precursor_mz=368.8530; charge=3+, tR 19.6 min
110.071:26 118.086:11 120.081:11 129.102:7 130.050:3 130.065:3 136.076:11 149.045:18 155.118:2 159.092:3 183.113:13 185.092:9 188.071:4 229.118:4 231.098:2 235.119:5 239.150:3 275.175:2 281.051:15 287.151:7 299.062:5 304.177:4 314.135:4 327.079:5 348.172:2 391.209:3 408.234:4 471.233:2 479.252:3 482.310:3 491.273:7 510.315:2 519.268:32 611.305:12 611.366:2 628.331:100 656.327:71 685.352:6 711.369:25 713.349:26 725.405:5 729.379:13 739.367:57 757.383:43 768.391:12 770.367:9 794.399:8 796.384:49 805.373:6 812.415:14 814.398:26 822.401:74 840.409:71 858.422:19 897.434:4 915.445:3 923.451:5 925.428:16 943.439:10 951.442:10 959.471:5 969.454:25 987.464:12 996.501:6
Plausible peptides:
* FRSQHTTEV (confidence 99%)
Theoretical neutral mass: 1103.5360 Da; Bonds covered: 6 of 8; Measured neutral mass: 1103.537 Da
Annotated peaks:
110.071 26 imm. H
118.086 11 y1
120.081 11 imm. F
129.102 7 unknown
130.050 3 unknown
130.065 3 unknown
136.076 11 unknown
149.045 18 unknown
155.118 2 unknown
159.092 3 unknown
183.113 13 unknown
185.092 9 unknown
188.071 4 unknown
229.118 4 y2-18
231.098 2 int TE
235.119 5 unknown
239.150 3 unknown
275.175 2 unknown
281.051 15 unknown
287.151 7 b2-17
299.062 5 unknown
304.177 4 b2
314.135 4 unknown
327.079 5 unknown
348.172 2 unknown
391.209 3 b3
408.234 4 unknown
471.233 2 unknown
479.252 3 unknown
482.310 3 unknown
491.273 7 a4
510.315 2 unknown
519.268 32 b4
611.305 12 unknown
611.366 2 unknown
628.331 100 a5
656.327 71 b5
685.352 6 unknown
711.369 25 unknown
713.349 26 unknown
725.405 5 unknown
729.379 13 unknown
739.367 57 b6-18
757.383 43 unknown
768.391 12 unknown
770.367 9 unknown
794.399 8 unknown
796.384 49 unknown
805.373 6 unknown
812.415 14 unknown
814.398 26 unknown
822.401 74 unknown
840.409 71 b7-18
858.422 19 b7
897.434 4 unknown
915.445 3 unknown
923.451 5 unknown
925.428 16 unknown
943.439 10 unknown
951.442 10 unknown
959.471 5 a8
969.454 25 b8-18
987.464 12 b8
996.501 6 unknown

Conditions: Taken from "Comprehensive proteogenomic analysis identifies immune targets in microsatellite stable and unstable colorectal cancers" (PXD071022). The material is from Homo sapiens. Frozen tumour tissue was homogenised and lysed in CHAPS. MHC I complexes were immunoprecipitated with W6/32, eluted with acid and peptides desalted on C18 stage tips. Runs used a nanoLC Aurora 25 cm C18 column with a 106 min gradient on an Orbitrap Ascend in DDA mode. Enzyme: none (no digestion step). Mass spectrometer used: Orbitrap Ascend.